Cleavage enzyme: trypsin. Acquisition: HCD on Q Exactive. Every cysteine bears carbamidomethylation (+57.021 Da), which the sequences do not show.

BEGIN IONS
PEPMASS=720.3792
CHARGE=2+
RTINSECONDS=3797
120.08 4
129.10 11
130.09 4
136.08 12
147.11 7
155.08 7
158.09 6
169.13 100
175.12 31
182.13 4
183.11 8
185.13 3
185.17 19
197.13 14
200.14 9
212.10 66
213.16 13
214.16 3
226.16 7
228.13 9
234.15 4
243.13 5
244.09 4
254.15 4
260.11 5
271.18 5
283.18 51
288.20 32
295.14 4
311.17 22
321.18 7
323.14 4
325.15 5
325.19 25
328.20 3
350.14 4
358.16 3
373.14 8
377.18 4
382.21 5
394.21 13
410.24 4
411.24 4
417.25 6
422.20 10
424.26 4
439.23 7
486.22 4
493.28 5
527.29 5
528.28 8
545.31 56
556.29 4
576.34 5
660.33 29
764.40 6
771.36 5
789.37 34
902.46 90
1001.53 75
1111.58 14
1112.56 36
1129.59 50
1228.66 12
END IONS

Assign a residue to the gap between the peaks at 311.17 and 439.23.
The match is glutamine (Q): gap 128.06, residue mass 128.06.

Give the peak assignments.
155.08: internal-GP
158.09: y1-NH3
169.13: internal-PV-CO
175.12: y1
185.17: internal-VL-CO
197.13: internal-PV
200.14: internal-VQ-CO
212.10: b3
213.16: internal-VL
228.13: internal-VQ
243.13: internal-LE
244.09: internal-DQ
254.15: internal-GPV
271.18: y2-NH3
283.18: a4
288.20: y2
311.17: b4
325.19: internal-PVQ
358.16: internal-LED
373.14: internal-EDQ
382.21: internal-GPVQ
411.24: a5
417.25: y3
422.20: b5-NH3
424.26: internal-PVQV
439.23: b5
486.22: internal-LEDQ
527.29: y4-H2O
528.28: y4-NH3
545.31: y4
556.29: y9-H2O^2+
660.33: y5
771.36: y6-H2O
789.37: y6
902.46: y7
1001.53: y8
1111.58: y9-H2O
1112.56: y9-NH3
1129.59: y9
1228.66: y10

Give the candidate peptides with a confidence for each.
GGPVQVLEDQELR
Estimated confidence: near certain